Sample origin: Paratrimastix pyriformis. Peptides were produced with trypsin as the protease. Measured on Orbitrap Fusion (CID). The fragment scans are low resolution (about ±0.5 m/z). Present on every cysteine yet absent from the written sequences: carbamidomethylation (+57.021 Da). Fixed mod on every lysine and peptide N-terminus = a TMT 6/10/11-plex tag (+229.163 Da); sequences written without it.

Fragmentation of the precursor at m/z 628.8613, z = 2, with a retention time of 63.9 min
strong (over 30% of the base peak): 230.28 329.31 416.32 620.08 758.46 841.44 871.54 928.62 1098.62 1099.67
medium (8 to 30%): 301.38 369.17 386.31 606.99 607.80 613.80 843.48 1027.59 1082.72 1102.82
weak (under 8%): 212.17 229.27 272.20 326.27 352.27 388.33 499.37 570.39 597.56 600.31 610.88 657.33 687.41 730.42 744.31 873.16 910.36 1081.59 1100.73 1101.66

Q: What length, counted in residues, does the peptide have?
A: A total of 10 residues.

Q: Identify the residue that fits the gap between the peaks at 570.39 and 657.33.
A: The interval measures 86.94 and matches serine (S), residue mass 87.03.

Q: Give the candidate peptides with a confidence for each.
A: VSPSSALPNR - confident

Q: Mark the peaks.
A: 386.31 = y3+ | 499.37 = y4+ | 570.39 = y5+ | 657.33 = y6+ | 744.31 = y7+ | 841.44 = y8+ | 928.62 = y9+ | 329.31 = b1+ | 416.32 = b2+ | 600.31 = b4+ | 687.41 = b5+ | 758.46 = b6+ | 871.54 = b7+ | 1082.72 = b9+ | 272.20 = y2-NH3+ | 369.17 = y3-NH3+ | 301.38 = a1+ | 388.33 = a2+ | 730.42 = a6+ | 843.48 = a7+ | 620.08 = precursor-H2O++

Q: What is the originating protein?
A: Uncharacterized protein (PAPYR_7772, A0ABQ8UHE5), residues 574 to 583.

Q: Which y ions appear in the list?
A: y3, y4, y5, y6, y7, y8 and y9.

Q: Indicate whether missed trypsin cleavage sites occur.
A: No missed cleavages.